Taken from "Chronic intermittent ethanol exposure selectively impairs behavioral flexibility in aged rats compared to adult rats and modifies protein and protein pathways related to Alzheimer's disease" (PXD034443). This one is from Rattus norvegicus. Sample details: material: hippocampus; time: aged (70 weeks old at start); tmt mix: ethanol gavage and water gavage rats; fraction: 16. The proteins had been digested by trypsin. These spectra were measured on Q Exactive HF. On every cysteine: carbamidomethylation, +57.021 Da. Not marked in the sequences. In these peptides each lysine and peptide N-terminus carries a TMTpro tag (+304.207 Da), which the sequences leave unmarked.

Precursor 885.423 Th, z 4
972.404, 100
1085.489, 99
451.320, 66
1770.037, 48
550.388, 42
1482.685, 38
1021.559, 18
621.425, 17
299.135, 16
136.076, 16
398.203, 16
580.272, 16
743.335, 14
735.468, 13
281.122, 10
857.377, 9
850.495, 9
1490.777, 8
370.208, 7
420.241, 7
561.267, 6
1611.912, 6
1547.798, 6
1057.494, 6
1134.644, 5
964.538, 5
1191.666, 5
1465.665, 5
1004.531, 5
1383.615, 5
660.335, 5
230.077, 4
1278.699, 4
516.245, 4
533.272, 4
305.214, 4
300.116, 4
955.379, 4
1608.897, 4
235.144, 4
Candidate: DCYNDLPSNVYVCSGPDSGLGNDNAVK (prob. 0.99)
Modifications: only the fixed ones | Formula: C137[13C]14H234N36[15N]4O53S2 | Intensity explained: 89% | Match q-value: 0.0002 | From protein: Rab proteins geranylgeranyltransferase component A 1 (Chm, P37727)
Fragment annotation:
972.404, 100 <b5>
1085.489, 99 <b6>
451.320, 66 <y1>
1770.037, 48 <n/a>
550.388, 42 <y2>
1482.685, 38 <b10>
1021.559, 18 <y7>
621.425, 17 <y3>
299.135, 16 <PSN internal>
136.076, 16 <imm Y>
398.203, 16 <PSNV internal>
580.272, 16 <b2>
743.335, 14 <b3>
735.468, 13 <y4>
281.122, 10 <PSN-H2O internal>
857.377, 9 <b4>
850.495, 9 <y5>
1490.777, 8 <y12>
370.208, 7 <n/a>
420.241, 7 <b1>
561.267, 6 <PSNVY internal>
1611.912, 6 <n/a>
1547.798, 6 <y13>
1057.494, 6 <a6>
1134.644, 5 <y8>
964.538, 5 <y6>
1191.666, 5 <y9>
1465.665, 5 <b10-NH3>
1004.531, 5 <y7-NH3>
1383.615, 5 <b9>
660.335, 5 <PSNVYV internal>
230.077, 4 <ND internal>
1278.699, 4 <y10>
516.245, 4 <n/a>
533.272, 4 <n/a>
305.214, 4 <whole tag>
300.116, 4 <PDS internal>
955.379, 4 <b5-NH3>
1608.897, 4 <n/a>
235.144, 4 <n/a>